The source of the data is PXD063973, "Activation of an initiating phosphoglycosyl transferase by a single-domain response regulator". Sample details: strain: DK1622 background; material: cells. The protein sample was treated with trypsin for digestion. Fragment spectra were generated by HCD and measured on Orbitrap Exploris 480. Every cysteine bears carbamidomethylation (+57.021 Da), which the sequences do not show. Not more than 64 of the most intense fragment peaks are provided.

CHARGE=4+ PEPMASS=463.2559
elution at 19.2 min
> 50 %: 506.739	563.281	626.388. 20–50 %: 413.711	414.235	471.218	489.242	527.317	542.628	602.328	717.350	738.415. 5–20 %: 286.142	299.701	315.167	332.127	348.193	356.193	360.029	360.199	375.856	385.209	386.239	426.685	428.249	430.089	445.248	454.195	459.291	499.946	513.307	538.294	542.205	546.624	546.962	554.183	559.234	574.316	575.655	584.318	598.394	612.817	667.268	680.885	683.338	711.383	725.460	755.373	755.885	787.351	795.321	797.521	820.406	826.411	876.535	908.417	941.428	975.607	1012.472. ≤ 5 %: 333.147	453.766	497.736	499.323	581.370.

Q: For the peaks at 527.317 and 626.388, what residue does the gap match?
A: Between the peaks lies a gap of 99.071, matching valine (V), for which the residue mass is 99.068.

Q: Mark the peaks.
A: y4 (459.291), y5 (574.316), y6 (711.383), y6++ (356.193), y7 (826.411), y7++ (413.711), y8 (941.428), y8++ (471.218), y9 (1012.472), y9++ (506.739), y10++ (563.281), y10+++ (375.856), y11++ (612.817), y14++ (755.373), y15+++ (546.624), y16+++ (584.318), b5 (527.317), b6 (626.388), b7 (725.460), y9-H2O++ (497.736), a5 (499.323), a6 (598.394), int ADV (286.142), int KAD (315.167), int ADVV (385.209), int KADV (414.235), int LKAD (428.249), y15+++ M+1 (546.962)

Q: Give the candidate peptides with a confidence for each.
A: VLKADVVIADDHDIQAK
P(correct): 99%
Likely also present: ISEDNLDIENAR/3 at m/z 463.56, with y3 (360.199), y4 (489.242), b5 (559.234), y5 (602.328), y6 (717.350), b7 (787.351)